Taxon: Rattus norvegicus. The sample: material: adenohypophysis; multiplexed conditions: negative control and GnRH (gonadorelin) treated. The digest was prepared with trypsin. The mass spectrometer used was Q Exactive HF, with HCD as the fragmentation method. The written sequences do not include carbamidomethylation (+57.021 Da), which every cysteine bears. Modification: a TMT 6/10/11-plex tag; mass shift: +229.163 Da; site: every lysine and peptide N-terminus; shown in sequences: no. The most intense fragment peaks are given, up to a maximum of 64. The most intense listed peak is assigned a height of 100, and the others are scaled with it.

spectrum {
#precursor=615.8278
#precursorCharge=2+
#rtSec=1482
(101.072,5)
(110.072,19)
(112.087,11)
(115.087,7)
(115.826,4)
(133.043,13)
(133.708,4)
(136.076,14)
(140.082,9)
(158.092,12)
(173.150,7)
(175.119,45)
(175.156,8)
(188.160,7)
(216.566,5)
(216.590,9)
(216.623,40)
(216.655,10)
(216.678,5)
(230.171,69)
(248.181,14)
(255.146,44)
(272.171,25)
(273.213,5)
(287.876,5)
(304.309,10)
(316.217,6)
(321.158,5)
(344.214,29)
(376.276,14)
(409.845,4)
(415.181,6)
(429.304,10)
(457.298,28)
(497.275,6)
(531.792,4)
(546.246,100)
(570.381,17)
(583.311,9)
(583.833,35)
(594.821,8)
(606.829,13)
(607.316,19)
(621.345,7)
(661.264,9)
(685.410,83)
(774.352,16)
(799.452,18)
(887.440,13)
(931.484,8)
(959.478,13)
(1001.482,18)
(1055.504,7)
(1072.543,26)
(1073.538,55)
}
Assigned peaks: 175.119 y1, 272.171 y2, 546.246 y4, 661.264 y5, 774.352 y6, 887.440 y7, 344.214 b1, 457.298 b2, 570.381 b3, 685.410 b4, 799.452 b5, 959.478 b6, 158.092 y1-NH3, 255.146 y2-NH3, 415.181 y3-NH3, 316.217 a1, 429.304 a2, 931.484 a6, 606.829 p-H2O 2+, 607.316 p-NH3 2+, 112.087 immonium R-NH3, 133.043 immonium C(cam), 230.171 tag ion
Top hit: NILDNCPR
Estimated confidence: 99%
Error: +1.7 ppm
Explained intensity: 61%
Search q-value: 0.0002
Precursor neutral mass: 1229.641 Da
Order not fixed by the main ion series: none